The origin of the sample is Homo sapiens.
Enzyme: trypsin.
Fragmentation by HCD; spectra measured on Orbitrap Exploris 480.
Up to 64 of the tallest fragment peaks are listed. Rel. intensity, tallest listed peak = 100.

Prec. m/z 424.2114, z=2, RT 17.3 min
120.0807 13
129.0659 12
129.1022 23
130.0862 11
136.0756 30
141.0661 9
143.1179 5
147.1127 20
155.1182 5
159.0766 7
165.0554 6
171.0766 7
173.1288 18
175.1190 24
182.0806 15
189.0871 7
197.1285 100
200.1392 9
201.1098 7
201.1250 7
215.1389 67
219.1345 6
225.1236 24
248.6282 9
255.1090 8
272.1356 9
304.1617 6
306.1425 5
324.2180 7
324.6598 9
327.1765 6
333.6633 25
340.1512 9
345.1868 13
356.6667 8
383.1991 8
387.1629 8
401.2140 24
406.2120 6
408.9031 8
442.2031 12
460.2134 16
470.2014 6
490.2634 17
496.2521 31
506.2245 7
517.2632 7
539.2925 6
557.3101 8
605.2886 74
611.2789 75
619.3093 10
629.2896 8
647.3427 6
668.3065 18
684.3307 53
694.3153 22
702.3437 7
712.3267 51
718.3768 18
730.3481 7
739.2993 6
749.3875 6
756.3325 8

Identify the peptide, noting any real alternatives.
ELDRDTV
Certainty: secure

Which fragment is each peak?
y2 = 219.13; y4 = 490.26; y5 = 605.29; y6 = 718.38; b5 = 629.29; b6 = 730.35; y2-H2O = 201.13; b2-H2O = 225.12; b3-H2O = 340.15; b4-H2O = 496.25; b4-H2O++ = 248.63; b5-H2O = 611.28; b5-H2O++ = 306.14; b6-H2O = 712.33; b6-H2O++ = 356.67; a2 = 215.14; a6 = 702.34; int DRD = 387.16